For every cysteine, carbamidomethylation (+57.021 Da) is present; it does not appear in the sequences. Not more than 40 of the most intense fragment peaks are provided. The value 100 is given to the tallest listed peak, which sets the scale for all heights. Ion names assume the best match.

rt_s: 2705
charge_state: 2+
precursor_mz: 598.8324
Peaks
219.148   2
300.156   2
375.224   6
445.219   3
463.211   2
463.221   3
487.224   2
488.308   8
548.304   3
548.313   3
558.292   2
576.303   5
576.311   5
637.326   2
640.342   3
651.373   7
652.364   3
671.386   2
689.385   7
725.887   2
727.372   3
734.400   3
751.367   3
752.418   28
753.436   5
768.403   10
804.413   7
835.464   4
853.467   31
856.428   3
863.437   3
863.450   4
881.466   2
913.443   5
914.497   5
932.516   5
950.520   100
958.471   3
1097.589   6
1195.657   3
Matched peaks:
a2	219.148
internal PTT	300.156
y3	375.224
internal PTTY	463.221
y4	488.308
internal PTTYL	576.303
y5	651.373
internal PTTYLL	689.385
y6	752.418
y7-18	835.464
y7	853.467
y8-18	932.516
y8	950.520
y9	1097.589
Putative peptide: VFPTTYLLDK
Match confidence: confident
Theoretical neutral mass: 1195.6489 Da; Mass error: +1.1 ppm; Bonds covered: 7 of 9; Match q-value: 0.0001; Measured neutral mass: 1195.650 Da; Residues whose order the peaks leave open: L8-K10

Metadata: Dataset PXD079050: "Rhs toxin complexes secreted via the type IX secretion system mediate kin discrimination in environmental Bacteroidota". Source organism: Chryseobacterium nematophagum. Experimental condition: material: culture supernatant (secreted proteins); time: overnight culture; extract: TCA precipitation. Digestion of the proteins employed trypsin. Source instrument: timsTOF HT.